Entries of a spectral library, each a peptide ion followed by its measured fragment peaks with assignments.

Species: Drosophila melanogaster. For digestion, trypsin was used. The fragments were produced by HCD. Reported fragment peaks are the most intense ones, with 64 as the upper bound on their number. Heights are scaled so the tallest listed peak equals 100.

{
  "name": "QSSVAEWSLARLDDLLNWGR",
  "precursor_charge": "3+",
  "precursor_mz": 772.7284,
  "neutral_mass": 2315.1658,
  "mz_array": [110.072,112.087,120.081,136.076,141.103,153.066,158.093,159.092,159.113,170.093,171.077,173.092,175.119,181.061,187.108,188.103,198.088,199.072,201.087,201.124,216.098,230.171,232.141,248.181,258.146,267.109,268.093,273.135,285.120,321.156,339.167,357.177,367.162,376.277,385.172,418.221,447.314,532.265,559.313,644.402,645.348,672.398,758.433,764.916,765.417,857.956,858.458,873.460,913.976,922.479,922.980,923.505,957.482,957.997,958.498,988.485,1008.034,1042.539,1051.550,1095.067,1101.571,1157.558,1311.686,1512.801],
  "intensity_array": [11,12,46,22,17,13,16,100,30,44,29,10,47,14,13,15,40,14,22,17,32,38,15,15,10,21,12,14,25,16,24,27,13,16,24,15,19,11,15,10,13,17,69,15,27,21,44,30,10,11,41,11,12,22,74,14,18,12,29,21,26,17,17,12],
  "ion": ["","imm R-NH3","","","","","y1-NH3+","imm W","int(SV-CO)","","","int(AE-CO)","y1+","","int(SV)","a2+","b2-H2O+","b2-NH3+","int(AE)","int(SL)","b2+","","y2+","","int(SVA)","","","","b3-H2O+","","","","","","b4-NH3+","y3+","","y4+","","","y5+","","y6+","y13++","","y14++","","y7+","","y15++","","","","y16++","","","","y18-NH3++","","","y9+","","",""]
}
Estimated confidence: almost certain, 99%